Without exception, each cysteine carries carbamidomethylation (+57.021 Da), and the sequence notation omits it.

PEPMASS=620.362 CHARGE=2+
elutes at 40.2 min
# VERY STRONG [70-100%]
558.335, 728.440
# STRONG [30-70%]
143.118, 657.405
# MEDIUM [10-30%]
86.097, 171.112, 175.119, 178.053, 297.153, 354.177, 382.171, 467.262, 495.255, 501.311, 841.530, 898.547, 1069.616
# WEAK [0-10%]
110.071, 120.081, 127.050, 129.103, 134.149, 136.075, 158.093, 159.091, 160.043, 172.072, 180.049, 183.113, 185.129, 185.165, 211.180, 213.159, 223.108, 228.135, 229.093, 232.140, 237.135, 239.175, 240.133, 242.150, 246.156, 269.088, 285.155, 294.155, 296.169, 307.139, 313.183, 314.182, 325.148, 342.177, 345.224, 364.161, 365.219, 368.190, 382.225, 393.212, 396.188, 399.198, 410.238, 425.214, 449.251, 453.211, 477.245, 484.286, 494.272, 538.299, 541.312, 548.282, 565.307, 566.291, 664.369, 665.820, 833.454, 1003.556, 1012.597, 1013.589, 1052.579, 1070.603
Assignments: y1 at 175.12 | y2 at 246.16 | y3 at 345.22 | y5 at 501.31 | y6 at 558.34 | y7 at 657.41 | y8 at 728.44 | y9 at 841.53 | y10 at 898.55 | y11 at 1012.60 | y12 at 1069.62 | b2 at 171.11 | b3 at 228.14 | b4 at 342.18 | b5 at 399.20 | y1-NH3 at 158.09 | y5-NH3 at 484.29 | y6-NH3 at 541.31 | y12-NH3 at 1052.58 | b4-NH3 at 325.15 | b5-NH3 at 382.17 | b6-H2O at 494.27 | b6-NH3 at 495.26 | b7-H2O at 565.31 | b7-NH3 at 566.29 | a2 at 143.12 | a4 at 314.18 | int GN at 172.07 | int LA at 185.13 | int GNG at 229.09 | int GLA at 242.15 | int LGN at 285.16 | L/I immonium at 86.10
Plausible peptides:
#1 GLGNGLAVGGVVAR (99%)
Calculated mass: 1238.7095 Da | Share of listed intensity explained: 71% | Cleavages seen: 11 of 13 | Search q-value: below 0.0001 | Protein: alanine--glyoxylate transaminase (RAM_00975, A0A9R0NQC7) | Position in protein: 274-287 | Protein's organism: Amycolatopsis mediterranei | Residues the ladder does not order: G1-L2, G10-V11

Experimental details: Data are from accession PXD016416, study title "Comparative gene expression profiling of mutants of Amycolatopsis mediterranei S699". Species of origin: Amycolatopsis mediterranei S699. Sample details: material: cells. For digestion, trypsin was used. Data acquired on Q Exactive.